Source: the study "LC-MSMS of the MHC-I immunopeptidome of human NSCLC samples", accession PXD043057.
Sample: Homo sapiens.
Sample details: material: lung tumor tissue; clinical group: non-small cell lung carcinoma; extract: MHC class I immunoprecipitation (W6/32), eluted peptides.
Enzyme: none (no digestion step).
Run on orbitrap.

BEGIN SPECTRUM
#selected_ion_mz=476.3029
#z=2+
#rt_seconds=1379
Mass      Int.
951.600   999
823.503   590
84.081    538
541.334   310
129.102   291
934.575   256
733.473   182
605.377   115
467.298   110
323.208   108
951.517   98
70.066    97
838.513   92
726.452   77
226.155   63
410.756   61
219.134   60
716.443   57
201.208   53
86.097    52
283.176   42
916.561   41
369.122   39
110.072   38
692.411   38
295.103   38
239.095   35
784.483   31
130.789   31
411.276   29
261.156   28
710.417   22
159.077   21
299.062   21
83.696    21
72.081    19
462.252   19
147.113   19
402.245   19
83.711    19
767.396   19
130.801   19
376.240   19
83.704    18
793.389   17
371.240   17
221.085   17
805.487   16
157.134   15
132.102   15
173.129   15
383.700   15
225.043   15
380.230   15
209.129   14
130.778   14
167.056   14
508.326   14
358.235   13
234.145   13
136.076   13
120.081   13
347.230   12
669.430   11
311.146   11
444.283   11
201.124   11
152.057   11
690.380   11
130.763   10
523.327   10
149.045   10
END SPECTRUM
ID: KPGKVPGVGL (55%); alternatively KPGKPVGVGL (40%)
Two adjacent residues could be the other way round.
Measured neutral mass: 950.591 Da
Interpreted peaks for the leading candidate: immonium P 70.07, immonium V 72.08, immonium K-NH3 84.08, immonium L/I 86.10, y1 132.10, b2-NH3 209.13, b2 226.16, b3 283.18, b9-NH3++ 402.25, b9++ 410.76, b4 411.28, prec-H2O++ 467.30, y6 541.33, y7 669.43, y8 726.45, y9 823.50, prec 951.60